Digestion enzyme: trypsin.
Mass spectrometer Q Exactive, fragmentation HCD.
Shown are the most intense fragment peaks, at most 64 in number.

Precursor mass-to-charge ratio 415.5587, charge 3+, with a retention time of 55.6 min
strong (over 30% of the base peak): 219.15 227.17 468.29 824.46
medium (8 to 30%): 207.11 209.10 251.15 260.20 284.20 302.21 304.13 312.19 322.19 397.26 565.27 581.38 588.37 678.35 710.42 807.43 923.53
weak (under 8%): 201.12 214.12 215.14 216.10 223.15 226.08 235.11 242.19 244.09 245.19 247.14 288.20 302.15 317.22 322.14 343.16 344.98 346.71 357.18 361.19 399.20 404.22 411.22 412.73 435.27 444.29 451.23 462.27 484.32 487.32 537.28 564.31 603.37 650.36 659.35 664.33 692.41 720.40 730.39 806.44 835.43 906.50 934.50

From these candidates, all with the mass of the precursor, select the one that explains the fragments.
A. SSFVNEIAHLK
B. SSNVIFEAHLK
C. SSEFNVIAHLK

A: SSFVNEIAHLK.

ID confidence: firm, 99%
Fragment assignments: 260.20 (y2) | 397.26 (y3) | 468.29 (y4) | 581.38 (y5) | 710.42 (y6) | 824.46 (y7) | 412.73 (y7^2+) | 923.53 (y8) | 462.27 (y8^2+) | 322.14 (b3) | 242.19 (y2-18) | 692.41 (y6-18) | 346.71 (y6-18^2+) | 806.44 (y7-18) | 807.43 (y7-17) | 404.22 (y7-17^2+) | 906.50 (y8-17) | 304.13 (b3-18) | 322.19 (int. IAH) | 343.16 (int. VNE) | 357.18 (int. NEI) | 361.19 (int. FVN) | 435.27 (int. IAHL) | 451.23 (int. EIAH)